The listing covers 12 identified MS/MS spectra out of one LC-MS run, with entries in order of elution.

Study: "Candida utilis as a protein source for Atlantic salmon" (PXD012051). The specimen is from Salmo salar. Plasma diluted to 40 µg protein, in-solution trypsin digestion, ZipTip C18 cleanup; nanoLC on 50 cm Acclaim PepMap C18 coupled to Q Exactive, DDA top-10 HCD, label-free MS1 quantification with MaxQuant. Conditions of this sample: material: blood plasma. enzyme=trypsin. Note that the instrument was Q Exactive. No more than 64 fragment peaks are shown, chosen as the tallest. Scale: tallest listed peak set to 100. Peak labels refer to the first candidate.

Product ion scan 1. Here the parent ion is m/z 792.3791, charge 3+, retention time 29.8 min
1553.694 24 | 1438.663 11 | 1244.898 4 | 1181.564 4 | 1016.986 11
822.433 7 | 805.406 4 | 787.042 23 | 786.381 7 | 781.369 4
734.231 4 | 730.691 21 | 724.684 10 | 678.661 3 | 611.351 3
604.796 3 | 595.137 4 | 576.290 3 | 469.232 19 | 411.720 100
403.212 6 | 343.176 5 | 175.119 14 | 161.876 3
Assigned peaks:
175.12 → y1
343.18 → b3
403.21 → y6-NH3^2+
411.72 → y6^2+
469.23 → y7^2+
786.38 → p-H2O^3+
805.41 → y6-NH3
822.43 → y6
1016.99 → y18^2+
1181.56 → b11
1438.66 → b14
1553.69 → b15
Putative peptide: ADRPGFASHLEAADDHPRQER
Chance of being right: 0.90
PTMs: none
Chemical formula: C99H151N35O34
Bond coverage: 5 of 20
Stretches of unproven order: A1-R3, P4-E11, A12-D14, H16-E20

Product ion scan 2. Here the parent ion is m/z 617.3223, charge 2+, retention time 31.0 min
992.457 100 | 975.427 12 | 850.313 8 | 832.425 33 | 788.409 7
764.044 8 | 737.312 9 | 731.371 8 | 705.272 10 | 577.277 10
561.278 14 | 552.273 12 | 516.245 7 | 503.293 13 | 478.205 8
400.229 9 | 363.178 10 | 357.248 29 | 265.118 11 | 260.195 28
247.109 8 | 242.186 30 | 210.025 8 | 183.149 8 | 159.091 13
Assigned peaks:
159.09 → Imm-W
242.19 → b2
260.20 → y2
503.29 → y4
552.27 → y9-NH3^2+
731.37 → y6
832.43 → y7
975.43 → y8-NH3
992.46 → y8
Putative peptide: LKC[Carbamidomethyl]TNNGWIK
Chance of being right: 0.99
PTMs: carbamidomethylation on C3
Chemical formula: C54H88N16O15S
Bond coverage: 5 of 9
Stretches of unproven order: L1-K2, G7-W8, I9-K10

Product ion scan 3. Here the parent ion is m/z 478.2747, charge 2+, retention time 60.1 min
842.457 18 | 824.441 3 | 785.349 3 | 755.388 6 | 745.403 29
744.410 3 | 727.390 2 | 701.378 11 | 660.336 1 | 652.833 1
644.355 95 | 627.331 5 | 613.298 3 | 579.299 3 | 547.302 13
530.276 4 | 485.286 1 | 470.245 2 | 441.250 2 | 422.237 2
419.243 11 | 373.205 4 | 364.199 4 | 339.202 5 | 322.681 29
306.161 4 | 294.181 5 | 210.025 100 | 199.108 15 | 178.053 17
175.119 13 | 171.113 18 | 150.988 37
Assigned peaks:
171.11 → internal-PT-CO
175.12 → y1
199.11 → internal-PT
294.18 → b3-H2O
306.16 → y2
322.68 → y5^2+
339.20 → internal-PQL
364.20 → y6-H2O^2+
373.21 → y6^2+
419.24 → y3
470.25 → internal-PQLM
530.28 → y4-NH3
547.30 → y4
627.33 → y5-NH3
644.36 → y5
727.39 → y6-H2O
745.40 → y6
824.44 → y7-H2O
842.46 → y7
Putative peptide: LPTPQLMR
Chance of being right: 0.99
PTMs: none
Chemical formula: C42H74N12O11S
Bond coverage: 7 of 7
Stretches of unproven order: none

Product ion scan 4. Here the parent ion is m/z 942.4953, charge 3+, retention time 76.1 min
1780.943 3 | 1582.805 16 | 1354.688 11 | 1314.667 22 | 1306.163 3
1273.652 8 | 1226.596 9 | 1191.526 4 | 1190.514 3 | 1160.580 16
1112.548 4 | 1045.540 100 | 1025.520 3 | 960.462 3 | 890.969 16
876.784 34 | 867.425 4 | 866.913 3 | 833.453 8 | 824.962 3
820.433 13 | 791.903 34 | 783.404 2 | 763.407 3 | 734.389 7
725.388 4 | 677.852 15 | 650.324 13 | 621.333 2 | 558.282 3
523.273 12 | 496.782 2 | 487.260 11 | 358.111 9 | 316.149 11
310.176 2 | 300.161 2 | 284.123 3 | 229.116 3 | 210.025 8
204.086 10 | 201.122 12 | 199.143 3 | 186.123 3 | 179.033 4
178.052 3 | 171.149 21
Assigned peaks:
171.15 → a2
186.12 → internal-GK
199.14 → b2
201.12 → internal-LS
229.12 → internal-LD
284.12 → internal-PEG
487.26 → y5
523.27 → y10^2+
650.32 → y6
763.41 → y7
820.43 → y8
833.45 → b16^2+
890.97 → b17^2+
1045.54 → y10
1160.58 → y11
1273.65 → y12
1354.69 → y26-H2O^2+
1780.94 → b17
Putative peptide: VVPEGIRTEELSGGKLDPQGLYGPASR
Chance of being right: 0.90
PTMs: none
Chemical formula: C123H201N35O41
Bond coverage: 8 of 26
Stretches of unproven order: P3-K15, P18-Q19, G23-R27

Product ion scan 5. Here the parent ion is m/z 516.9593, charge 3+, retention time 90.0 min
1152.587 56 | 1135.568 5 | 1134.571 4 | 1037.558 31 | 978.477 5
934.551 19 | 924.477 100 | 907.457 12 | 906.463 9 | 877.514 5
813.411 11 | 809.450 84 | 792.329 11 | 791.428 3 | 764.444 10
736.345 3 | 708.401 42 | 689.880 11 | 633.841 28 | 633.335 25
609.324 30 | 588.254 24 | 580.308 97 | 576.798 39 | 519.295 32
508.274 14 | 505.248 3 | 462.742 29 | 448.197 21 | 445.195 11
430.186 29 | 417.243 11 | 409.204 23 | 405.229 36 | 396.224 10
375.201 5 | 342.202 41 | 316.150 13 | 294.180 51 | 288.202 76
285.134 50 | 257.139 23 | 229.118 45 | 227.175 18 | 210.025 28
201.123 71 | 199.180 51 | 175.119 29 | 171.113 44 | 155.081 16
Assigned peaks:
171.11 → b2
175.12 → y1
199.18 → internal-LL-CO
201.12 → internal-LD-CO
227.18 → internal-LL
229.12 → internal-LD
288.20 → y2
342.20 → internal-LLD
396.22 → y6-H2O^2+
405.23 → y6^2+
417.24 → y3
445.20 → internal-DIDT
462.74 → y7^2+
576.80 → y9^2+
580.31 → y4
633.34 → y10^2+
633.84 → y10^2+ 13C
689.88 → y11^2+
708.40 → y5
809.45 → y6
906.46 → y7-H2O
907.46 → y7-NH3
924.48 → y7
1037.56 → y8
1134.57 → y9-H2O
1135.57 → y9-NH3
1152.59 → y9
Putative peptide: GLLLDIDTKYEIR
Chance of being right: 0.99
PTMs: none
Chemical formula: C70H117N17O22
Bond coverage: 11 of 12
Stretches of unproven order: G1-L2
Another precursor seems to contribute: HFYASEGFTVDFK [z=3] - b2 285.13, y2 294.18, y3 409.20, b3 448.20, y4 508.27, y5 609.32, b7 792.33, y7 813.41

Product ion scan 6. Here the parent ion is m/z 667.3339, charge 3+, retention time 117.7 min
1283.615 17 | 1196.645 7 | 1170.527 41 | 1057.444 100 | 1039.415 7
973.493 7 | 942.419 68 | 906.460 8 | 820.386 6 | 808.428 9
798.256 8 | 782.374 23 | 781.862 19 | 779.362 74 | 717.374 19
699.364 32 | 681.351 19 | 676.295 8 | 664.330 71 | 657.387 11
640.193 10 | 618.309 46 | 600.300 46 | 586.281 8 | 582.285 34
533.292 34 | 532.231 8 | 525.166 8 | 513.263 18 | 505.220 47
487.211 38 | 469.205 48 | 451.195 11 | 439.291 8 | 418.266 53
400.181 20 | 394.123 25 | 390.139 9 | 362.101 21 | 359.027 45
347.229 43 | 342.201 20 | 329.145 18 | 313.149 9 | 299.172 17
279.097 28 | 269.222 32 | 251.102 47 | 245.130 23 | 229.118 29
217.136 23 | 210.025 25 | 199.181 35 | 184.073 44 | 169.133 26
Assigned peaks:
229.12 → internal-LD
251.10 → internal-DY-CO
279.10 → internal-DY
329.15 → b4-H2O
342.20 → internal-LLD
347.23 → y3
362.10 → internal-DMD
394.12 → internal-DYD
418.27 → y4
487.21 → b6-H2O
505.22 → b6
525.17 → internal-DYDM
533.29 → y5
600.30 → b7-H2O
618.31 → b7
664.33 → y6
699.36 → b8-H2O
717.37 → b8
779.36 → y7
942.42 → y8
1057.44 → y9
1170.53 → y10
1283.62 → y11
Putative peptide: SSATSAIVLLDYDMDASIK
Chance of being right: 0.99
PTMs: none
Chemical formula: C86H142N20O32S
Bond coverage: 11 of 18
Stretches of unproven order: S1-A6, S17-K19

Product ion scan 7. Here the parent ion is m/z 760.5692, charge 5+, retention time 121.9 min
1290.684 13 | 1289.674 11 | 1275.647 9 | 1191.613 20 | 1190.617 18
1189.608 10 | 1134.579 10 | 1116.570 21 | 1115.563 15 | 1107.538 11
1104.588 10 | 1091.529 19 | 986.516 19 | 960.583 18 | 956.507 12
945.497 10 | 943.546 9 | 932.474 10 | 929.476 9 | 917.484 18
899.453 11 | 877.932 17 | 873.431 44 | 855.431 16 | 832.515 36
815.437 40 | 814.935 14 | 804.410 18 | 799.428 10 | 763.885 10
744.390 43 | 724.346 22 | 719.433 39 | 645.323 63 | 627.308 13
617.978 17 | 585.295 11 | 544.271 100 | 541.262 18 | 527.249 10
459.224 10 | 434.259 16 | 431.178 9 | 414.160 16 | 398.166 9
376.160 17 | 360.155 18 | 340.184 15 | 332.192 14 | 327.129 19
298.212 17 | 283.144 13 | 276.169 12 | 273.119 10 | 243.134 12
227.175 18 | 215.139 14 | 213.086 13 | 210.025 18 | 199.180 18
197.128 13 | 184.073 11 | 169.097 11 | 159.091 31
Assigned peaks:
283.14 → a2
327.13 → internal-NPD
332.19 → y3
360.16 → internal-PFD
398.17 → internal-PDNA
414.16 → internal-PDNS
459.22 → internal-PFDV
527.25 → y5-NH3
541.26 → internal-PASGVE
544.27 → y5
627.31 → y6-H2O
645.32 → y6
724.35 → b6
744.39 → y7
763.89 → y15^2+
855.43 → y8-H2O
873.43 → y8
986.52 → y9
1115.56 → y10
1116.57 → y10 13C
Putative peptide: YFKPGMPFDVSVYITNPDNSPASGVEIEVTPDNAK
Chance of being right: 0.90
PTMs: none
Chemical formula: C171H256N40O56S
Bond coverage: 9 of 34
Stretches of unproven order: Y1-M6, P7-S20, P21-V25, P31-D32, N33-K35

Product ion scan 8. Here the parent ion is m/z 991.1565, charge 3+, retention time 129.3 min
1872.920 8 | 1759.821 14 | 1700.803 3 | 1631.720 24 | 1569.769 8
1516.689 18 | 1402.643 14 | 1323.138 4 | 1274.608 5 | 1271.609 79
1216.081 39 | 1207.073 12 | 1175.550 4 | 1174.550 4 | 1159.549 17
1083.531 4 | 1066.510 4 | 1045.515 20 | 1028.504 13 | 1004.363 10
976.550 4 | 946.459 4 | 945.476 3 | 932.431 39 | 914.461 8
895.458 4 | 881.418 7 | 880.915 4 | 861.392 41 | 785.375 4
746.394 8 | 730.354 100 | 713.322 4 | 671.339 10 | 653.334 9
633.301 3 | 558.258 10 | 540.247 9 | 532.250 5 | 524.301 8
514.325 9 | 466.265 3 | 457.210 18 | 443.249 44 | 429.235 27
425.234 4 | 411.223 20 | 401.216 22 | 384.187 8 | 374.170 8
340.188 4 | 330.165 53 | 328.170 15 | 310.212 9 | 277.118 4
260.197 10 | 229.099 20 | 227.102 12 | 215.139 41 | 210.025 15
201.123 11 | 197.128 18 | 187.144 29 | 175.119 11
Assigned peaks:
175.12 → y1
187.14 → a2
197.13 → b2-H2O
215.14 → b2
227.10 → internal-PE
229.10 → internal-PM
310.21 → b3-H2O
328.17 → internal-VPM
330.17 → internal-TLD
340.19 → internal-PEL
384.19 → y3-NH3
401.22 → y3
411.22 → internal-PELA
425.23 → b4-H2O
429.24 → internal-TLDV
443.25 → b4
457.21 → internal-PMVE
524.30 → b5-H2O
532.25 → y4
558.26 → internal-PMVET
633.30 → y5
671.34 → internal-PMVETL
713.32 → y6-NH3
730.35 → y6
861.39 → y7
932.43 → y8
1045.52 → y9
1174.55 → y10
1175.55 → y10 13C
1207.07 → y21-NH3^2+
1271.61 → y11
1402.64 → y12
1516.69 → y13
1631.72 → y14
1759.82 → y15
Putative peptide: ITLDVPMVETLKDNMPELAMPTMPER
Chance of being right: 0.99
PTMs: none
Chemical formula: C128H215N31O41S4
Bond coverage: 16 of 25
Stretches of unproven order: I1-T2, L3-D4, V5-L11, P24-E25

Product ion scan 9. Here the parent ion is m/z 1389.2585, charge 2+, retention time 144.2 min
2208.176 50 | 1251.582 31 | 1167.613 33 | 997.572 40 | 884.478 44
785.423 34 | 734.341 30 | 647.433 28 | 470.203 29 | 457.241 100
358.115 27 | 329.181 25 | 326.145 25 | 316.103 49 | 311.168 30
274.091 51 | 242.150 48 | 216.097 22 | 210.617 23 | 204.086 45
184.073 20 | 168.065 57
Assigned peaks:
216.10 → internal-NT
242.15 → b2
329.18 → internal-NTL
457.24 → b4
785.42 → y6
884.48 → y7
997.57 → y8
1167.61 → b11
2208.18 → b21
Putative peptide: IQNTLPEGSLNSNTVLVLVNTIYFK
Chance of being right: 0.90
PTMs: none
Chemical formula: C126H205N31O39
Bond coverage: 7 of 24
Stretches of unproven order: I1-Q2, N3-T4, L5-N11, S12-V17, N20-T21, I22-K25

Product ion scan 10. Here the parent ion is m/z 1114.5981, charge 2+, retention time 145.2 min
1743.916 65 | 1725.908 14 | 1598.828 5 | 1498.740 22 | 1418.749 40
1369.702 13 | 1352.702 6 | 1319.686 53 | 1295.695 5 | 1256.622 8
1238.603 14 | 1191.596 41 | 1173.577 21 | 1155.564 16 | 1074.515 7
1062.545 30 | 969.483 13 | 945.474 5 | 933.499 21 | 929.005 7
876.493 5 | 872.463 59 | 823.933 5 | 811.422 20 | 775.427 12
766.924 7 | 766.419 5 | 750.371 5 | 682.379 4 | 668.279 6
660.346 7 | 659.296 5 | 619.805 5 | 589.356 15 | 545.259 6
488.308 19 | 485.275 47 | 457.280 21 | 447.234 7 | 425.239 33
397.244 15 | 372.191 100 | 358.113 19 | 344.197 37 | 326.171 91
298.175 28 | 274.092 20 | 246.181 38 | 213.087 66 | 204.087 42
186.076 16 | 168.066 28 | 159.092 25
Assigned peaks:
159.09 → Imm-W
213.09 → internal-PD
246.18 → y2
326.17 → internal-LPD
344.20 → a3
372.19 → b3
425.24 → internal-PDIV
457.28 → a4
485.28 → b4
488.31 → y4
589.36 → y5
660.35 → y11^2+
682.38 → internal-PDIVKE
766.42 → y13^2+
766.92 → y13^2+ 13C
775.43 → y6
811.42 → b14-H2O^2+
823.93 → y14^2+
872.46 → y15^2+
929.01 → y16^2+
933.50 → y8
1062.55 → y9
1173.58 → y10-H2O
1191.60 → y10
1295.70 → b11
1319.69 → y11
1352.70 → b12
1418.75 → y12
1725.91 → y15-H2O
1743.92 → y15
Putative peptide: [Gln->pyro-Glu]-QFLLPDIVKEEGTWTLEVK
Chance of being right: 0.99
PTMs: cyclisation to pyroglutamate on the N-terminus
Chemical formula: C105H162N22O31
Bond coverage: 14 of 18
Stretches of unproven order: Q1-L3, L16-E17, V18-K19

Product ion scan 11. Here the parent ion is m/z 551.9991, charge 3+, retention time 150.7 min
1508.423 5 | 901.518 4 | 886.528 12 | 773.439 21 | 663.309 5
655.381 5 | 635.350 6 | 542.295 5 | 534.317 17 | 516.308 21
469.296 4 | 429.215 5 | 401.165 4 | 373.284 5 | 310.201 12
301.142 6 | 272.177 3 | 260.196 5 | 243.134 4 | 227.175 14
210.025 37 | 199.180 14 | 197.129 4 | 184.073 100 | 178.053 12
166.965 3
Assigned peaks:
199.18 → a2
227.18 → b2
260.20 → y2
373.28 → y3
401.17 → internal-GDEV
429.22 → internal-IEW
469.30 → b4
542.30 → internal-IIEW
655.38 → b5
773.44 → y7
886.53 → y8
Putative peptide: LIIEWLLGDEVLLK
Chance of being right: 0.99
PTMs: none
Chemical formula: C80H132N16O21
Bond coverage: 7 of 13
Stretches of unproven order: I3-E4, G8-V11, L13-K14

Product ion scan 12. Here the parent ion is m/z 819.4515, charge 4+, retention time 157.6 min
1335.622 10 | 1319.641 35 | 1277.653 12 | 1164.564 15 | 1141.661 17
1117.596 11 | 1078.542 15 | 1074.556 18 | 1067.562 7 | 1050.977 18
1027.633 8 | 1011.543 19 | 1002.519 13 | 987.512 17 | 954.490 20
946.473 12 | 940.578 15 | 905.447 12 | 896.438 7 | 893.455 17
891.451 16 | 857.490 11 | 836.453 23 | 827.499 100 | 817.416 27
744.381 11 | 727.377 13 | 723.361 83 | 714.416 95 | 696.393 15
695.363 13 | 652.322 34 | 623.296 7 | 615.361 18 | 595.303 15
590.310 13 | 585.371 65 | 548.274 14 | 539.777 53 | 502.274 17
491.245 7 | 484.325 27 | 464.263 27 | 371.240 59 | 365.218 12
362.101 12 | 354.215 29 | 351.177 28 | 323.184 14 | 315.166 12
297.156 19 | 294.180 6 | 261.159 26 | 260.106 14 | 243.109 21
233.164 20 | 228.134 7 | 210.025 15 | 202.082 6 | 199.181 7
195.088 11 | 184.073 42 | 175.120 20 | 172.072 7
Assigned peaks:
175.12 → y1
184.07 → internal-NS-H2O
202.08 → internal-NS
228.13 → internal-LN
233.16 → a2
243.11 → internal-NQ
261.16 → b2
297.16 → internal-INS-H2O
315.17 → internal-INS
354.22 → y3-NH3
371.24 → y3
484.33 → y4
585.37 → y5
696.39 → y6-H2O
714.42 → y6
727.38 → b6-NH3
827.50 → y7
857.49 → b7
896.44 → b16-NH3^2+
940.58 → y8
954.49 → b17^2+
1002.52 → b18-NH3^2+
1027.63 → y9
1067.56 → b19^2+
1141.66 → y10
Putative peptide: FLLNQQIC[Carbamidomethyl]PAMNHAGLVLINSLLETIPVR
Chance of being right: 0.90
PTMs: carbamidomethylation on C8
Chemical formula: C147H244N40O40S2
Bond coverage: 12 of 28
Stretches of unproven order: F1-L2, L3-I7, C8-V17, P27-V28